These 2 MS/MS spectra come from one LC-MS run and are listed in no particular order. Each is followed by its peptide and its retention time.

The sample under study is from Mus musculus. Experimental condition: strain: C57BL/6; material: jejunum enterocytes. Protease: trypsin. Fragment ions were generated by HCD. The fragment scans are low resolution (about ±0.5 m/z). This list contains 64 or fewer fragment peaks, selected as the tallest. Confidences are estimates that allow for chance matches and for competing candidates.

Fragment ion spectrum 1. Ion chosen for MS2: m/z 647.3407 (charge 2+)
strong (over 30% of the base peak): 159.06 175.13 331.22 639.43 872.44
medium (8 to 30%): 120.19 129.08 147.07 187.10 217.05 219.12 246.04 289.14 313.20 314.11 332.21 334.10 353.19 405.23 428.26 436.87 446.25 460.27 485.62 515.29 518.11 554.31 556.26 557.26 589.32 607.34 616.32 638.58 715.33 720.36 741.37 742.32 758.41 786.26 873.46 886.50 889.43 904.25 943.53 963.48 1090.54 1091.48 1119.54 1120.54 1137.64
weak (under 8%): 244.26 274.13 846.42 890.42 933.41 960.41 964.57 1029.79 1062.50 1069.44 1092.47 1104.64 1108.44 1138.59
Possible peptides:
* SVFAMALQDRR, 99%
Explained peaks:
F immonium	120.19
a2	159.06
y1	175.13
b2	187.10
y2-H2O	313.20
y2	331.22
b3	334.10
b4	405.23
y3-H2O	428.26
y3	446.25
y9++	554.31
y4-H2O	556.26
y4-NH3	557.26
b6-H2O	589.32
b6	607.34
precursor-H2O++	638.58
b7	720.36
y6-NH3	741.37
y6-NH3 isotope	742.32
y6	758.41
y7-NH3	872.44
y7-NH3 isotope	873.46
y7	889.43
y8	960.41
b9	963.48
b9 isotope	964.57
y9-NH3	1090.54
y9-NH3 isotope	1091.48
b10	1119.54
Recorded at 34.6 min

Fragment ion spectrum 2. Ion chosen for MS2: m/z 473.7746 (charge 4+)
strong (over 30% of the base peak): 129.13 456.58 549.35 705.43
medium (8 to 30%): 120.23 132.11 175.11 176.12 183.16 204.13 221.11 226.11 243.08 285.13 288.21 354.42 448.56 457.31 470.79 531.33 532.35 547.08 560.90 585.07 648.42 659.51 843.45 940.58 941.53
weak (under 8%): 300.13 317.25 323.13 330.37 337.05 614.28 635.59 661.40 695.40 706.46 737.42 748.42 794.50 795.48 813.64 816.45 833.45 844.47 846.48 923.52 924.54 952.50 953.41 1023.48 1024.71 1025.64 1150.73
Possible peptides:
* HFNSQKPIPAIKDVIGK, 99%
Explained peaks:
F immonium	120.23
y1-H2O	129.13
y2	204.13
b2	285.13
y3-NH3	300.13
y3	317.25
y6++	330.37
y9++	470.79
y5	531.33
b10++	560.90
b5	614.28
y6	659.51
y8	843.45
y8 isotope	844.47
y9-NH3	923.52
y9	940.58
y9 isotope	941.53
b8	952.50
b8 isotope	953.41
y11	1150.73
Recorded at 27.5 min